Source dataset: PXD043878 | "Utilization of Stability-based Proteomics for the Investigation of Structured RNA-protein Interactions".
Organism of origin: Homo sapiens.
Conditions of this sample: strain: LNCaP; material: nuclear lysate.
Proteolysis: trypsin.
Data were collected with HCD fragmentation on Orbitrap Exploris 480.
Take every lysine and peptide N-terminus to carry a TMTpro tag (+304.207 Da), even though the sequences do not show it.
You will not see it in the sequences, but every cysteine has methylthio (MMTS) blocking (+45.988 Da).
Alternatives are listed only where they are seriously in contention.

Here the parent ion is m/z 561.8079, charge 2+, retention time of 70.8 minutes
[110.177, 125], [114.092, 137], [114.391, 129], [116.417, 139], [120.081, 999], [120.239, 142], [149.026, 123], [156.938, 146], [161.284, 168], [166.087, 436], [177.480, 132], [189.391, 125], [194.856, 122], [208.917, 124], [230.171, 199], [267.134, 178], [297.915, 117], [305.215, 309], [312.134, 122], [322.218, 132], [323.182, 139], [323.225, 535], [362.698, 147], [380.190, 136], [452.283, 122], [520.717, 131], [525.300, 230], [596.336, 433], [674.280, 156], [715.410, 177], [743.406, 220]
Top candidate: GYAFITF
P(correct): 0.98
Close rivals: n/a
PTMs: only the fixed ones
Molecular formula: C50[13C]7H80N8[15N]2O13
Monoisotopic mass: 1121.6082 Da
Share of listed intensity explained: 46%
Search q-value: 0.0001
Protein: Heterogeneous nuclear ribonucleoprotein R (HNRNPR, O43390)
Organism: Homo sapiens
Termini: one end was not made by the enzyme
Peak identities: 120.08 imm F, 166.09 y1, 267.13 y2, 305.22 intact tag, 525.30 b2, 596.34 b3, 715.41 a4, 743.41 b4